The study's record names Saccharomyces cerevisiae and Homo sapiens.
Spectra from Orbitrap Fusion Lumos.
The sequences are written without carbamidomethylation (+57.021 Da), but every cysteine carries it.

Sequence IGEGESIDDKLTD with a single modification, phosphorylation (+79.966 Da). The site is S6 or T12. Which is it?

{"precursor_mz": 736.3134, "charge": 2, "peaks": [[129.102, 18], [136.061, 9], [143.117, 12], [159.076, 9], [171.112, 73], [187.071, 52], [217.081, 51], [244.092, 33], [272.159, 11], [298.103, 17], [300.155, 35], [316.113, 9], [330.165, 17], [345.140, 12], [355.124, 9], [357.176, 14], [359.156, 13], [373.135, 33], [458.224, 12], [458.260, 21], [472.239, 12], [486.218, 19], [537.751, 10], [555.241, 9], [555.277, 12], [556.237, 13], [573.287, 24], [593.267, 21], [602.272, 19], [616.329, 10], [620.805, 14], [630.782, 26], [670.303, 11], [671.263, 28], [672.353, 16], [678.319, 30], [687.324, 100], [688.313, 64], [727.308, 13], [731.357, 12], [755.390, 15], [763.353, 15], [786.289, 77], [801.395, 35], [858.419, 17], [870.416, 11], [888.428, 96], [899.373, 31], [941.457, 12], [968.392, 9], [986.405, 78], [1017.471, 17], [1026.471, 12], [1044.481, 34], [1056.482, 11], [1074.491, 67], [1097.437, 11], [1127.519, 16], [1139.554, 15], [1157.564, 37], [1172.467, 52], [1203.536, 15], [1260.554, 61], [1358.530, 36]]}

Answer: T12 (IGEGESIDDKLT[+79.9663]D). Agreement with y6 at 786.289, b10 at 1044.481 and b11 at 1157.564 is found for T12 but not for S6.

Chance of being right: 99%
Peak labels: 556.24 y4, 671.26 y5, 786.29 y6, 899.37 y7, 986.41 y8, 1172.47 y10, 1358.53 y12, 171.11 b2, 300.16 b3, 357.18 b4, 486.22 b5, 1044.48 b10, 1157.56 b11, 217.08 y2-H3PO4, 330.17 y3-H3PO4, 458.26 y4-H3PO4, 573.29 y5-H3PO4, 688.31 y6-H3PO4, 801.40 y7-H3PO4, 888.43 y8-H3PO4, 968.39 y8-H2O, 1017.47 y9-H3PO4, 1097.44 y9-H2O, 1074.49 y10-H3PO4, 537.75 y10-H3PO4++, 1203.54 y11-H3PO4, 602.27 y11-H3PO4++, 1260.55 y12-H3PO4, 630.78 y12-H3PO4++, 555.24 b6-H2O, 1026.47 b10-H2O, 1139.55 b11-H2O, 620.81 b12-H3PO4++, 143.12 a2, 272.16 a3, 458.22 a5, 687.32 precursor-H3PO4++, 727.31 precursor-H2O++, 159.08 GE-CO internal, 187.07 GE internal, 244.09 GEG internal, 298.10 EGE-H2O internal, 316.11 EGE internal, 359.16 DDK internal, 373.14 GEGE internal, 472.24 IDDK internal